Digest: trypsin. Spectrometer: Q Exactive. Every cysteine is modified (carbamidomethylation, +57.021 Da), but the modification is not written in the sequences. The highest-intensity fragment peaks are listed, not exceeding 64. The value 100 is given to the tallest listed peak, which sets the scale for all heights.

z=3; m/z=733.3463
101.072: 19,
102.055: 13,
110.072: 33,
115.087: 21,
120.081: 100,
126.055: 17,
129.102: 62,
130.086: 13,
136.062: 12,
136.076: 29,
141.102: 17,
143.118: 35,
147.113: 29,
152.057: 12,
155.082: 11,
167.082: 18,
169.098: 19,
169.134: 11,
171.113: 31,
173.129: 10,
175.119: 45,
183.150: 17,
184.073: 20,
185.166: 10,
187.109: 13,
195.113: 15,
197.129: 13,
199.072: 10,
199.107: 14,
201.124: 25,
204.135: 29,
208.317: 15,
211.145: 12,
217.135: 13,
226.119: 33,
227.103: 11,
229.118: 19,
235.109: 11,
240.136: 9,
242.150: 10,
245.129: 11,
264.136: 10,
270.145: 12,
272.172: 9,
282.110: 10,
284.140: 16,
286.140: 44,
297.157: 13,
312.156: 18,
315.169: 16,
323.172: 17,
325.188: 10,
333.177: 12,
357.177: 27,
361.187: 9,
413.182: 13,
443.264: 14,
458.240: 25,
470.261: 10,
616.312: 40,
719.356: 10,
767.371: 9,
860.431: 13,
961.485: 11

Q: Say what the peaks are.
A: 120.081 = Imm-F; 129.102 = y(1)-H2O; 286.140 = b(3); 616.312 = y(5); 143.118 = a(2); 171.113 = b(2); 147.113 = y(1); 204.135 = y(2); 315.169 = y(3)-H2O; 130.086 = y(1)-NH3; 860.431 = y(7); 102.055 = Imm-E; 187.109 = y(2)-NH3; 413.182 = int PWE; 333.177 = y(3); 961.485 = y(8); 470.261 = b(5); 767.371 = y(14)-H3PO4++

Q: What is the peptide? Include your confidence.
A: GLDLAPPPPS[Phospho]PDTPFPWEGK, 0.85; GLDLAPPPPSPDT[Phospho]PFPWEGK, 0.10
Too few site-determining ions to place the modification firmly.

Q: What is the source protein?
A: tRNA pseudouridine(55) synthase (NCU04153, Q1K7K6), residues 322 to 341.

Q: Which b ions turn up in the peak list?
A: b2, b3 and b5.

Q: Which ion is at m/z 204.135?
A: The peak at m/z 204.135 is the ion y(2), which here means the last 2 residues (GK), charge 1+.

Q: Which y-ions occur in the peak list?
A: y1, y2, y3, y5, y7 and y8.